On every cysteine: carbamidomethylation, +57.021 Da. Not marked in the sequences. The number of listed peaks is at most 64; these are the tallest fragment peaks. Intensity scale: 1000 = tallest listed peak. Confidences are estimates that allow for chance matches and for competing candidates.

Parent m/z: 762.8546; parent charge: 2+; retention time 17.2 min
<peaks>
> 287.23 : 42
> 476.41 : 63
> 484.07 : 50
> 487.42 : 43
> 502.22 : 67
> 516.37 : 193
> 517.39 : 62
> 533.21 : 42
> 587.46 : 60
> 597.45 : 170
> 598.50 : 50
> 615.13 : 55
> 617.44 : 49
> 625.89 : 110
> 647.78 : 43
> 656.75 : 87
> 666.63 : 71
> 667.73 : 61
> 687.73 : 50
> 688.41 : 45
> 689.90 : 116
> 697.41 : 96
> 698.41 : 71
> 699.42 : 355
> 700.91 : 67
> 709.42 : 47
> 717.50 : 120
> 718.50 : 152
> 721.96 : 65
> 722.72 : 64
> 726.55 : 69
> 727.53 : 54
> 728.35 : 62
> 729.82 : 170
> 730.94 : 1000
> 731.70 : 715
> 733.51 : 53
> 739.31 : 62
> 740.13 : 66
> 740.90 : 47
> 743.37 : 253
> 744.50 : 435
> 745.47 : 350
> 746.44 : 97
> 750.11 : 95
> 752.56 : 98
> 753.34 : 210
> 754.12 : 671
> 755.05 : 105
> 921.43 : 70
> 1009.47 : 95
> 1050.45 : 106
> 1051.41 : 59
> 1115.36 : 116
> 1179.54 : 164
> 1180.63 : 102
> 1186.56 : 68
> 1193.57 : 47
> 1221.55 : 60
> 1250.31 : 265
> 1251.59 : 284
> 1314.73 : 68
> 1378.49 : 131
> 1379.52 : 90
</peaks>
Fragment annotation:
y6	733.51
y8 +M(+15.99)E	1009.47
y10 +PD	1221.55
b4	516.37
b7 +M(+15.99)EE	921.43
b8 +E	1050.45
b9 +E	1179.54
b10 +A	1250.31
b10 2+	625.89
b11 +K	1378.49
y5-NH3	587.46
b2-NH3	287.23
precursor-H2O 2+	754.12
b4 isotope	517.39
b8 isotope	1051.41
b9 isotope	1180.63
b11 isotope	1379.52
Call: FRPDM(+15.99)EEEEAKK
Confidence: 99%
Alternative assignments: -
Mods: oxidation on M5 | Formula: C64H101N17O24S | Calculated mass: 1523.6926 Da | Precursor error: +1.3 ppm | Explained intensity: 26% | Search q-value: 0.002 | Source protein: Proteasome subunit beta type-7 (Psmb7, P70195) | Residues: 185-196

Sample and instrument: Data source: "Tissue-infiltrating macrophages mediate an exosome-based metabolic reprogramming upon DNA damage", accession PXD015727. This sample is of Mus musculus origin. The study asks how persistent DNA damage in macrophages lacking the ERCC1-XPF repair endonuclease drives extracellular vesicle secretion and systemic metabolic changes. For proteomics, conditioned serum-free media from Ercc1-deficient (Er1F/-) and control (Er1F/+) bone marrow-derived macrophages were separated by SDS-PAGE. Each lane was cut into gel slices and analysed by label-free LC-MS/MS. Recorded for this sample: run type: fraction series; material: bone marrow-derived macrophage conditioned medium; medium: serum-free medium; time: 24 hours culture; extract: SDS-PAGE gel slices, in-gel trypsin digest. Peptides were generated by digestion with trypsin. Instrument for these spectra: LTQ Orbitrap. Fragment tolerance: 0.5 m/z.